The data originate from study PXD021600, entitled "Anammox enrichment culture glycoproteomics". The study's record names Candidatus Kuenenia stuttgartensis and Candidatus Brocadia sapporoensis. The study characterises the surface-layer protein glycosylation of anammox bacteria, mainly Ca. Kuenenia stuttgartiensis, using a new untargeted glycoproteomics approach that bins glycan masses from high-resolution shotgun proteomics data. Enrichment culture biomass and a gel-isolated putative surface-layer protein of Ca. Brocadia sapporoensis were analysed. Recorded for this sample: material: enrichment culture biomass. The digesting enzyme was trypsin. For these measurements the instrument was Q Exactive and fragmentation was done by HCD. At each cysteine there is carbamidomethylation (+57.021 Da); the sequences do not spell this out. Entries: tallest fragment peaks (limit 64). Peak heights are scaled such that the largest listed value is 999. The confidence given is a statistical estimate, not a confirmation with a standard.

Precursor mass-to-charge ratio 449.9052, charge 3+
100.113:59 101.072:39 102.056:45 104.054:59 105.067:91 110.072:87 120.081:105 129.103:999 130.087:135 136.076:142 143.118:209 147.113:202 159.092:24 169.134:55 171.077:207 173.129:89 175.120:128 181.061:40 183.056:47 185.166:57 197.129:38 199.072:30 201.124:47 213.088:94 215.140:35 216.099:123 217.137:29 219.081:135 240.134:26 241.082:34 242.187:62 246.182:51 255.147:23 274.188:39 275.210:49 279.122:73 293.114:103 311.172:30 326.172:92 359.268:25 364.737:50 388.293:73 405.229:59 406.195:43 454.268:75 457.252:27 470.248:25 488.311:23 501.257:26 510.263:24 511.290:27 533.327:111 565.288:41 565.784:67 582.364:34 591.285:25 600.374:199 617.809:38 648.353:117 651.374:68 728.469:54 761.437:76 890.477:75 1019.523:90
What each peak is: 175.120 -> y1 | 274.188 -> y2 | 405.229 -> y3 | 533.327 -> y4 | 648.353 -> y5 | 761.437 -> y6 | 890.477 -> y7 | 1019.523 -> y8 | 510.263 -> y8++ | 617.809 -> y10++ | 201.124 -> b2 | 501.257 -> y8-H2O++ | 565.288 -> y9-H2O++ | 565.784 -> y9-NH3++ | 311.172 -> b3-H2O | 173.129 -> a2 | 101.072 -> imm Q | 102.056 -> imm E | 104.054 -> imm M
Suggested sequence: LSQEEIDKMVR
ID confidence: 0.99
Mass error: +5.5 ppm
Intensity explained: 22%
Bonds covered: 10 of 10
Taxon: Kuenenia stuttgartiensis
Precursor neutral mass: 1346.694 Da
Order not fixed by the main ion series: none